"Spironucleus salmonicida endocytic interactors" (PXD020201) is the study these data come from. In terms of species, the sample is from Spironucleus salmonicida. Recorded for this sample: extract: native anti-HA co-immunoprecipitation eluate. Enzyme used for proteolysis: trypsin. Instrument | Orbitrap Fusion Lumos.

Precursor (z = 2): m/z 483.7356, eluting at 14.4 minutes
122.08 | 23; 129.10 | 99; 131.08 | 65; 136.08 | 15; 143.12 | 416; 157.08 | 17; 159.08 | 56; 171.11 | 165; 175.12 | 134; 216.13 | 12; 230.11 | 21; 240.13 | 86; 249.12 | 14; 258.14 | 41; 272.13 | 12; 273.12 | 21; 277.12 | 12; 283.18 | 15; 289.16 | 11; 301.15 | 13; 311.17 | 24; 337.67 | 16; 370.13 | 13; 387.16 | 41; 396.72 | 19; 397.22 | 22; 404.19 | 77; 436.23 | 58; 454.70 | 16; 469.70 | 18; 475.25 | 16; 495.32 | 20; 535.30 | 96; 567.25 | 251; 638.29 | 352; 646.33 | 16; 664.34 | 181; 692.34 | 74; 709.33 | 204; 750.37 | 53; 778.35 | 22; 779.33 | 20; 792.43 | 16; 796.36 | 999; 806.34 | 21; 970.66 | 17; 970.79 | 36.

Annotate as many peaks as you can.
131.08 int SA-CO, 136.08 immonium Y, 143.12 a2, 159.08 int SA, 171.11 b2, 175.12 y1, 230.11 int SAA, 240.13 b3-H2O, 258.14 b3, 272.13 y2-H2O, 273.12 y2-NH3, 311.17 b4-H2O, 387.16 y3-NH3, 404.19 y3, 567.25 y4, 638.29 y5, 709.33 y6, 778.35 y7-H2O, 779.33 y7-NH3, 796.36 y7

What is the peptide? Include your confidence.
AVSAAYNDR [99%]

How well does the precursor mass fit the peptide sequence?
The calculated m/z is 483.7356, so the error is 0.0 ppm.